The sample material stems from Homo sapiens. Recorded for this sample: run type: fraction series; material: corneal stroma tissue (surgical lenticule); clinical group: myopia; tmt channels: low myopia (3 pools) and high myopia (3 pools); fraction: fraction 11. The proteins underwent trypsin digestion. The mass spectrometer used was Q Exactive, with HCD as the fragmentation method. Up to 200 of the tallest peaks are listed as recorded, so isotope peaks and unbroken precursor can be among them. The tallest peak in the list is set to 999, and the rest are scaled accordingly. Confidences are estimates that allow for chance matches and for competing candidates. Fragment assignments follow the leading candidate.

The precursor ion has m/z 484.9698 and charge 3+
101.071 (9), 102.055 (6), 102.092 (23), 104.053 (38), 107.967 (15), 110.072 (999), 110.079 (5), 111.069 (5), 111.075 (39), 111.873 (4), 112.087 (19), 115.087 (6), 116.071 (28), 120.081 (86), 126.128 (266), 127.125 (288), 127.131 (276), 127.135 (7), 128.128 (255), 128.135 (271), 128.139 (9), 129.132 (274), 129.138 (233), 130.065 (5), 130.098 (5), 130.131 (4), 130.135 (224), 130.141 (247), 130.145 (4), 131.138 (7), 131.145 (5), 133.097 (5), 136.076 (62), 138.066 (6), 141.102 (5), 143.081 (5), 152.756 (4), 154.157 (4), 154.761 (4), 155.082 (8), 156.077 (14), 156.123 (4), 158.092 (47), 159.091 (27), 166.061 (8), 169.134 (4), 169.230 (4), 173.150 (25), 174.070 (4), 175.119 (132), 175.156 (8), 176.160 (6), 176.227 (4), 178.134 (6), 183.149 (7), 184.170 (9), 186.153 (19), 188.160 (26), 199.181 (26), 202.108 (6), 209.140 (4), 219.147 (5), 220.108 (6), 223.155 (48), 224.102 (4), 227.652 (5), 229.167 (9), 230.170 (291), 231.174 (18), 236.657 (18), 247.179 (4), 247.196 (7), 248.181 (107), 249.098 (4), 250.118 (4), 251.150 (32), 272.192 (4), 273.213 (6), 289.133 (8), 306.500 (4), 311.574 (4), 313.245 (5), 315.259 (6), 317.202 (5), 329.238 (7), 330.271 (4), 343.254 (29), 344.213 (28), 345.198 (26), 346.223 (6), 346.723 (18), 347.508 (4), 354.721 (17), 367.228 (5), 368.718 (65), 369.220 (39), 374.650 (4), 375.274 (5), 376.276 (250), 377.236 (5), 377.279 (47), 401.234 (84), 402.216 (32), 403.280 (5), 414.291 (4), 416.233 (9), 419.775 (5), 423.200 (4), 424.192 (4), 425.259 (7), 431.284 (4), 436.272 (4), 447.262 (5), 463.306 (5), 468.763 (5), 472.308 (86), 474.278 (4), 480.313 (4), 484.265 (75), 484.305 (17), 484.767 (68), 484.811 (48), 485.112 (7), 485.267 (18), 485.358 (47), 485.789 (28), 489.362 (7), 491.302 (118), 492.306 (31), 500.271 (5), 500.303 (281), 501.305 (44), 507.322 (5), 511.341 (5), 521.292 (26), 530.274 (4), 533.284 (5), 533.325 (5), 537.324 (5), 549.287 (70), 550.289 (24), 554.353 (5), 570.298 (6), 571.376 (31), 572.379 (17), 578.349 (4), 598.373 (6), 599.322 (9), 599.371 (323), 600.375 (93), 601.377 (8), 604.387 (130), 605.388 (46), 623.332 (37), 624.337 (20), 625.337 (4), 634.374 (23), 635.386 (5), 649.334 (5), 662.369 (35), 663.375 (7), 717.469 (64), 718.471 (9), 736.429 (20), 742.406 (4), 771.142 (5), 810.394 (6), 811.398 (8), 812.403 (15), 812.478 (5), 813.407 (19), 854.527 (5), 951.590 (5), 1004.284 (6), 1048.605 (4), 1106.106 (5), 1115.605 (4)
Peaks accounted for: 110.072 Imm-H; 111.075 Imm-H isotope; 126.128 reporter ion; 127.125 reporter ion; 127.131 reporter ion; 127.135 reporter ion; 128.128 reporter ion; 128.135 reporter ion; 128.139 reporter ion; 129.132 reporter ion; 129.138 reporter ion; 130.131 reporter ion; 130.135 reporter ion; 130.141 reporter ion; 130.145 reporter ion; 131.138 reporter ion; 131.145 reporter ion; 223.155 int(HL-CO); 230.170 tag ion; 231.174 tag ion isotope; 251.150 int(HL); 344.213 b1; 368.718 b5++; 369.220 b5++ isotope; 376.276 y1; 377.279 y1 isotope; 401.234 b2; 425.259 b6++; 472.308 a3; 474.278 y2-NH3; 491.302 y2; 492.306 y2 isotope; 500.303 b3; 501.305 b3 isotope; 571.376 a4; 572.379 a4 isotope; 599.371 b4; 600.375 b4 isotope; 601.377 b4 2nd isotope; 604.387 y3; 605.388 y3 isotope; 717.469 y4; 718.471 y4 isotope; 736.429 b5; 854.527 y5
Match: (tmt)-NGVVHLIDK(tmt)
Reliability: 0.99
Modified residues: a TMT 6/10/11-plex tag on the N-terminus and a TMT 6/10/11-plex tag on K9 | Error: +0.7 ppm | Cleavages seen: 8 of 8 | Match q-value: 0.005 | Source protein: Transforming growth factor-beta-induced protein ig-h3 (TGFBI, Q15582) | Location: 226-234 | Organism: Homo sapiens | Neutral mass: 1451.888 Da | Specificity: one end was not made by the enzyme